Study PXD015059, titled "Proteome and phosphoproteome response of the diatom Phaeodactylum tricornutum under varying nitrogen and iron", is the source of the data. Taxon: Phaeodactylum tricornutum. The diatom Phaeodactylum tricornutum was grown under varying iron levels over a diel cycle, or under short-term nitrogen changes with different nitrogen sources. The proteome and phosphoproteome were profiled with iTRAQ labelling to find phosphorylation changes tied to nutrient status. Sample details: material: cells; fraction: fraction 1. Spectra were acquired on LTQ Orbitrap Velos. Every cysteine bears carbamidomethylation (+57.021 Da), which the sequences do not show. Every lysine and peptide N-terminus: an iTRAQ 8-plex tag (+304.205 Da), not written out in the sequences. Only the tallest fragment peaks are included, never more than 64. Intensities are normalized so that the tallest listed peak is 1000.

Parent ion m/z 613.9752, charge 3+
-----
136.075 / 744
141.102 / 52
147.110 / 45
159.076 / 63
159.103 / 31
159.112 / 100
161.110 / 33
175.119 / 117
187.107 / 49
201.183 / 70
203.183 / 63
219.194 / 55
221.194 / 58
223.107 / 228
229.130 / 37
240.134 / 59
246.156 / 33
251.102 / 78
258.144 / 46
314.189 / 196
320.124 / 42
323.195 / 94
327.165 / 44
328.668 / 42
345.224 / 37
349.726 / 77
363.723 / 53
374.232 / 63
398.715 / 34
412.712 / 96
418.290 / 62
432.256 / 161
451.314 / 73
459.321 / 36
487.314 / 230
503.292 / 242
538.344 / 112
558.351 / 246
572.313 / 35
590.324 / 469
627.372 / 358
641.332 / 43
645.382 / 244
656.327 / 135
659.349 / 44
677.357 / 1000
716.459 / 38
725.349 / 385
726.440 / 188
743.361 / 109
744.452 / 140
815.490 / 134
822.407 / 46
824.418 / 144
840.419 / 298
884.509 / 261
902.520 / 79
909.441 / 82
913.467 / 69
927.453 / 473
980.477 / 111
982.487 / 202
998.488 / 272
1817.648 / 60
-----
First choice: S(ph)LASVASYSSASVAR, 99%
Mods: phosphorylation on S1; Chemical formula: C68[13C]7H127N21[15N]O29P; Error: -2.4 ppm
Annotation: y7 at 677.357; immonium Y at 136.075; y9 at 927.453; y6 at 590.324; b4-H2O at 725.349; y8 at 840.419; y10 at 998.488; b3-H3PO4 at 558.351; b4-H3PO4 at 645.382; y5 at 503.292; b2-H3PO4 at 487.314; internal-SY-CO at 223.107; b7-H2O at 982.487; y4 at 432.256; b5-H2O at 824.418; b5-H3PO4 at 744.452; b3 at 656.327; b6-H3PO4 at 815.490; y1 at 175.119; y10-H2O at 980.477; b4 at 743.361; internal-SV-CO at 159.112; y9-H2O at 909.441; b7-H3PO4 at 902.520; internal-SY at 251.102; b6 at 913.467; internal-AS at 159.076; internal-ASV-H2O at 240.134; internal-SV at 187.107; y8-H2O at 822.407; internal-ASV at 258.144; y7-H2O at 659.349; y3 at 345.224; y2-NH3 at 229.130; y6-H2O at 572.313; y2 at 246.156